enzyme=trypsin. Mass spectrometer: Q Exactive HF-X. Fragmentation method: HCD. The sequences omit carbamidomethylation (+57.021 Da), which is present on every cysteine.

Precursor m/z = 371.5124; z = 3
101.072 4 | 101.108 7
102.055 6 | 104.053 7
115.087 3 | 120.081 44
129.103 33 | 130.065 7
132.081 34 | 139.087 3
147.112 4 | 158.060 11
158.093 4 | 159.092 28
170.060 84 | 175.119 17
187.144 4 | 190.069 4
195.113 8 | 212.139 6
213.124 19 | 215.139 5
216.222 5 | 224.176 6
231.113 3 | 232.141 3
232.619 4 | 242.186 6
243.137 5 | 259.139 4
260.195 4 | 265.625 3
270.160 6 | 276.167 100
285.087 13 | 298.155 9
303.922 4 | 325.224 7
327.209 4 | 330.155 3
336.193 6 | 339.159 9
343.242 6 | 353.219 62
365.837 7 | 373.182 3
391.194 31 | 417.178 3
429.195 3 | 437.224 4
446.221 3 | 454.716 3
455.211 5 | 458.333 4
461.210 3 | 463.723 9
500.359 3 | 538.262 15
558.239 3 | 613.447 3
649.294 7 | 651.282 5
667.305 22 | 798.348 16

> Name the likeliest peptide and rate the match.
WKMEFDTR
Conf.: 99%

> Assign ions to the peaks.
101.108  Imm-K
102.055  Imm-E
104.053  Imm-M
120.081  Imm-F
158.093  b2++
159.092  Imm-W
175.119  y1+
259.139  y2-NH3+
276.167  y2+
298.155  b2-NH3+
365.837  parent-NH3+++
373.182  y3-H2O+
391.194  y3+
429.195  b3-NH3+
446.221  b3+
454.716  y7-H2O++
455.211  y7-NH3++
463.723  y7++
538.262  y4+
558.239  b4-NH3+
649.294  y5-H2O+
667.305  y5+
798.348  y6+

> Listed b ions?
b2 and b3.

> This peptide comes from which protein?
NADH dehydrogenase [ubiquinone] iron-sulfur protein 4, mitochondrial (Ndufs4, Q9CXZ1), residues 97 to 104.

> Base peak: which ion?
Identity of m/z 276.167: y2+ - the last 2 residues (TR), charge 1+.